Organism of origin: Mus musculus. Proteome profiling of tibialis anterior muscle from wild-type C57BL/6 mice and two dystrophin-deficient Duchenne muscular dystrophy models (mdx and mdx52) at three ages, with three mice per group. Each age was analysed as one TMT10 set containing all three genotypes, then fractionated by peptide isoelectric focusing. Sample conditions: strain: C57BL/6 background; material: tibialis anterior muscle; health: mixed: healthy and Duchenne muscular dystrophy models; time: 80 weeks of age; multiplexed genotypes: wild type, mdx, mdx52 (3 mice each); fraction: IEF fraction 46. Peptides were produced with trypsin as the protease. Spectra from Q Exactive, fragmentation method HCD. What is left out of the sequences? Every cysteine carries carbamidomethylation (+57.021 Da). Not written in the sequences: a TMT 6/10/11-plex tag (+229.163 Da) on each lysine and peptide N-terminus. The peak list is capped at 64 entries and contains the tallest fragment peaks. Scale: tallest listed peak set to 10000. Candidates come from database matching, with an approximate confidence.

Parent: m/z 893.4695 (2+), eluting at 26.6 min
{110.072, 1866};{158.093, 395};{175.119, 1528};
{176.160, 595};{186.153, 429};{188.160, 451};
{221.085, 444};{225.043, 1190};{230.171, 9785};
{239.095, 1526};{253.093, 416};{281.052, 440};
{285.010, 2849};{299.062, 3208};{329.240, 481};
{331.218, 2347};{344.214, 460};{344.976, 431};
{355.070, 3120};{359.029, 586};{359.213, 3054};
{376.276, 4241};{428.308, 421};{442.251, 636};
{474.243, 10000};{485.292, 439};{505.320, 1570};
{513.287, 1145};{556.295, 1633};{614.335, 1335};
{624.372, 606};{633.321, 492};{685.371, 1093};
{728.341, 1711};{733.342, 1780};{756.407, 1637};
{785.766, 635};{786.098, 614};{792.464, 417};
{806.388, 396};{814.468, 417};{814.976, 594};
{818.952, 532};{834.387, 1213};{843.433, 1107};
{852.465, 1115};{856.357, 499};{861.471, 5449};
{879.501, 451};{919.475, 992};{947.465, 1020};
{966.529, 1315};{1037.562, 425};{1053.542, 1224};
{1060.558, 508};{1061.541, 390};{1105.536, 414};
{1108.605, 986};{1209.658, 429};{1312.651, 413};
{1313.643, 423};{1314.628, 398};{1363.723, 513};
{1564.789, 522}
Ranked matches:
* EM[Oxidation]ATAASSSSLEK: 99%
Chemical formula: C68[13C]8H130N16[15N]2O28S
Monoisotopic mass: 1784.9232 Da
Cleavages seen: 9 of 12
Measured neutral mass: 1784.924 Da
Residues whose order the peaks leave open: M2-A3, S9-L11
Explained peaks:
230.171 whole tag
331.218 a1+
359.213 b1+
376.276 y1+
442.251 b2-CH4SO+
505.320 y2+
513.287 b3-CH4SO+
614.335 b4-CH4SO+
685.371 b5-CH4SO+
756.407 b6-CH4SO+
792.464 y5+
861.471 precursor-CH4SO++
879.501 y6+
966.529 y7+
1037.562 y8+
1108.605 y9+
1209.658 y10+
1363.723 y12-CH4SO+